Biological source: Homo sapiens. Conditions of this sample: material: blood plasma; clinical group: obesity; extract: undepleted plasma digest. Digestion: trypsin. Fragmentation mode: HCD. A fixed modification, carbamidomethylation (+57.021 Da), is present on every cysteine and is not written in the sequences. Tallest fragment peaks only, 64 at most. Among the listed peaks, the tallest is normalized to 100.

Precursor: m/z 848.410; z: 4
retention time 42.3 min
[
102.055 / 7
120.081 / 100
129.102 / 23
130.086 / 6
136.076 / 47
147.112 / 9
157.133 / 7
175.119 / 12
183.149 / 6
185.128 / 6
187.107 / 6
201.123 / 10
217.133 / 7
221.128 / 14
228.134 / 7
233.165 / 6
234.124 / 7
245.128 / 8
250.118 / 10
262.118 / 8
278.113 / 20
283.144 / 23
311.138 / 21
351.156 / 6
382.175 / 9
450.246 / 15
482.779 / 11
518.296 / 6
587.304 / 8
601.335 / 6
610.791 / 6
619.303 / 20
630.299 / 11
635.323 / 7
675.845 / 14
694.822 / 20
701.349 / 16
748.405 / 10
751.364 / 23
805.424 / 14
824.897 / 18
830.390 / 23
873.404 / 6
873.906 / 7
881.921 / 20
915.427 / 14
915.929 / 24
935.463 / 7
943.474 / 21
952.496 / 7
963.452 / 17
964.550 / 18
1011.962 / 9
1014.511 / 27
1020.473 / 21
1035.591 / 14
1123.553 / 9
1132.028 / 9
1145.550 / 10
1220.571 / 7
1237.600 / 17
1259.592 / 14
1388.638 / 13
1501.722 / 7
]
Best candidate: FPLYNLGFGNNLNYNFLENMALENHGFAR picked at isotope +1, fairly confident, 90%
Mods: none | Chemical formula: C156H221N41O43S | Backbone bonds with an ion: 22 of 28 | From protein: Inter-alpha-trypsin inhibitor heavy chain H3 (ITIH3, Q06033) | Taxon: Homo sapiens | Observed mass: 3389.611 Da (M+1 peak) | Residues whose order the peaks leave open: F1-P2, L3-N5, G9-N10, G26-A28
Peak annotations:
ion	m/z
y1 +R	175.119
y4 +GFA	450.246
y5 +H	587.304
y6 +N	701.349
y7 +E	830.390
y8 +L	943.474
y9 +A	1014.511
y10 +M	1145.550
y11 +N	1259.592
y11^2	630.299
y12 +E	1388.638
y12^2	694.822
y13 +L	1501.722
y13^2	751.364
y14^2 +F	824.897
y15^2 +N	881.921
y16^2 +Y	963.452
y17^2 +N	1020.473
b2 +FP	245.128
b5 +LYN	635.323
b6 +L	748.405
b7 +G	805.424
b8 +F	952.496
b10 +GN	1123.553
b11 +N	1237.600
y15-NH3^2	873.404
y17-NH3^2	1011.962
b8-NH3	935.463
b11-NH3	1220.571
a2	217.133
int. AL-CO	157.133
int. AL	185.128
int. NL	228.134
int. NF-CO	234.124
int. YN-CO	250.118
int. NF	262.118
int. YN	278.113
int. PLYNL	601.335
imm. E	102.055
imm. F	120.081
imm. Y	136.076
y15-NH3^2 iso1	873.906